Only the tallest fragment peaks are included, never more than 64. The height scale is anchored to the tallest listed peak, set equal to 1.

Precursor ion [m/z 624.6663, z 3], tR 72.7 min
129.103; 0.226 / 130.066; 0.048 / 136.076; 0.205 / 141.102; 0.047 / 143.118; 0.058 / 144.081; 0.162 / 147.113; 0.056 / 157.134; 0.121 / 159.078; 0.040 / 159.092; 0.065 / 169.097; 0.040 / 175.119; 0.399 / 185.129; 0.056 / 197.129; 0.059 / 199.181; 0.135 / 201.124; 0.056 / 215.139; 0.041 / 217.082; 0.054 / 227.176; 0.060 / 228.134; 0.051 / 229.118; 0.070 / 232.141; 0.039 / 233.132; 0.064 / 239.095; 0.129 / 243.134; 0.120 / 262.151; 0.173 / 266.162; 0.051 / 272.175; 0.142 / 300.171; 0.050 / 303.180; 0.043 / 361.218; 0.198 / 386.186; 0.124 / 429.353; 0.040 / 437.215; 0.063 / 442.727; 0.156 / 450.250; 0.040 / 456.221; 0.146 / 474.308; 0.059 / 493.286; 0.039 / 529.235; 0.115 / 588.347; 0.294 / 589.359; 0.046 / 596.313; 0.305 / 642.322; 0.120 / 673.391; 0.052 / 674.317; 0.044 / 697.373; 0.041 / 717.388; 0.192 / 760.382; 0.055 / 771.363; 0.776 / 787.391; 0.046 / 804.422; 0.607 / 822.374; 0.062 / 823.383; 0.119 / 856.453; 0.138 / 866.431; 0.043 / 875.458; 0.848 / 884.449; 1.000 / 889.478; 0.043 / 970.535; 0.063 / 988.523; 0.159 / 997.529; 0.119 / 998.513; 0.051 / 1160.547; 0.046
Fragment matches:
157.134 internal IA-CO
159.078 internal AS
175.119 y1
185.129 internal IA
199.181 internal LI-CO
215.139 internal EI-CO
217.082 internal SE
227.176 internal LI
228.134 internal NI
243.134 internal EI
262.151 y2
361.218 y3
386.186 b6++
442.727 b7++
474.308 y4
529.235 b4
588.347 y5
642.322 b5
717.388 y6
771.363 b6
787.391 y7-NH3
804.422 y7
856.453 a7
866.431 b7-H2O
875.458 y8
884.449 b7
970.535 y9-H2O
997.529 b8
Top candidate: QRDEIELIASENIVSR
Posterior probability: 99%
Modified residues: none
Molecular formula: C78H134N24O29
Error: +1.2 ppm
Backbone bonds with an ion: 12 of 15
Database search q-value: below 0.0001
Protein match: Serine hydroxymethyltransferase (glyA, A1B0I7)
Residues: 29-44
Organism: Paracoccus denitrificans
Neutral mass: 1870.977 Da

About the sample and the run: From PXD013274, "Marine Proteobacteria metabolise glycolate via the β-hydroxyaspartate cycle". organism=Paracoccus denitrificans PD1222. Sample conditions: strain: PD1222; material: cells; time: mid-exponential phase; extract: SDS lysate, tryptic peptides (SP3). Protease used: trypsin. The instrument in this experiment was Q Exactive.